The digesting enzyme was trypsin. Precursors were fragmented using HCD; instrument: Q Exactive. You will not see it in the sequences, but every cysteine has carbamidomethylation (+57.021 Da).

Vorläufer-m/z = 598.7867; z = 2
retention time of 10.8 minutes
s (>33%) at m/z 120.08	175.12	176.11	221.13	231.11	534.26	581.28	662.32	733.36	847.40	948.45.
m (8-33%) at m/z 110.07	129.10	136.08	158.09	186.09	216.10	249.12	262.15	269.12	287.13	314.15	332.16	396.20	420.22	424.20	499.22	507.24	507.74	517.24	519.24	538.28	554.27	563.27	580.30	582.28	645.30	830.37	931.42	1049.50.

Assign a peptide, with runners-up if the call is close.
- FTTNAQNGTSR (very high)

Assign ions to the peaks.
{"imm F": 120.08, "y1-17": 158.09, "y1": 175.12, "int. TN": 216.10, "a2": 221.13, "b2-18": 231.11, "b2": 249.12, "y2": 262.15, "int. TNA-18": 269.12, "int. TNA": 287.13, "int. NAQ": 314.15, "b3-18": 332.16, "y4": 420.22, "b5-18": 517.24, "y5": 534.26, "b6-18": 645.30, "y6": 662.32, "y7": 733.36, "y8-17": 830.37, "y8": 847.40, "y9-17": 931.42, "y9": 948.45, "y10": 1049.50}

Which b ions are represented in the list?
b2.

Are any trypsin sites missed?
There are none.